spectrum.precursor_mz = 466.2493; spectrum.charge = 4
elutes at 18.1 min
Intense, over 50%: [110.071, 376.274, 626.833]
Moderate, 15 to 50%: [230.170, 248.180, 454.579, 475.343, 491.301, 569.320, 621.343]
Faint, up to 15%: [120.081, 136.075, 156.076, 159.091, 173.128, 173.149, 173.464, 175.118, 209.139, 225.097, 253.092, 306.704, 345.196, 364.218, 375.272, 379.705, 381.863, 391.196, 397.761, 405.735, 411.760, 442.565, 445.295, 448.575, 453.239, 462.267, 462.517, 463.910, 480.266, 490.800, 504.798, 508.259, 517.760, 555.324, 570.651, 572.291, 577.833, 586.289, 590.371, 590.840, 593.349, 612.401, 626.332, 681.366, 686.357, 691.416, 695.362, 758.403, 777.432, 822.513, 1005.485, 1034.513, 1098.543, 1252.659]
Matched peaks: {"imm. H": 110.071, "imm. F": 120.081, "imm. Y": 136.075, "tag ion": 230.170, "b1": 345.196, "y1": 376.274, "b4++": 379.705, "b7+++": 391.196, "y5-H2O++": 405.735, "b5++": 453.239, "a2": 480.266, "y2": 491.301, "b2": 508.259, "b6++": 517.760, "b7++": 586.289, "y3": 590.371, "a3": 593.349, "b3": 621.343, "y4": 691.416, "b4": 758.403, "b6": 1034.513}
Proposed peptides:
  (tmt)-DYLHFEHTVDK(tmt)	0.99
Mods: a TMT 6/10/11-plex tag on the N-terminus and a TMT 6/10/11-plex tag on K11; Elemental formula: C80[13C]8H130N18[15N]2O24; Monoisotopic mass: 1860.9776 Da; Error: -5.1 ppm; Intensity explained: 42%; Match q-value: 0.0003; Source protein: Serine/threonine-protein kinase TOR (CTHT_0046380, G0S9M0); Residues: 1063-1073; Species: Chaetomium thermophilum

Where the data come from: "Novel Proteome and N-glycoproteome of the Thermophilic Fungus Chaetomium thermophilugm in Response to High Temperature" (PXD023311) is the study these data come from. The sample was obtained from Thermochaetoides thermophila. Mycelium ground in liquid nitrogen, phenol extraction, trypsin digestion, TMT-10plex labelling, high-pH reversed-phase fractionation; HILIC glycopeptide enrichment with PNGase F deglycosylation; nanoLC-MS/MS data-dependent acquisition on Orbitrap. Sample conditions: strain: CGMCC 3.17990; material: mycelium; medium: CCM medium; time: 3 days growth; temperature: 30, 50 and 55 °C mixed in one TMT set; fraction: 13. Digestion protease: trypsin. Precursors were fragmented using HCD; instrument: Q Exactive Plus.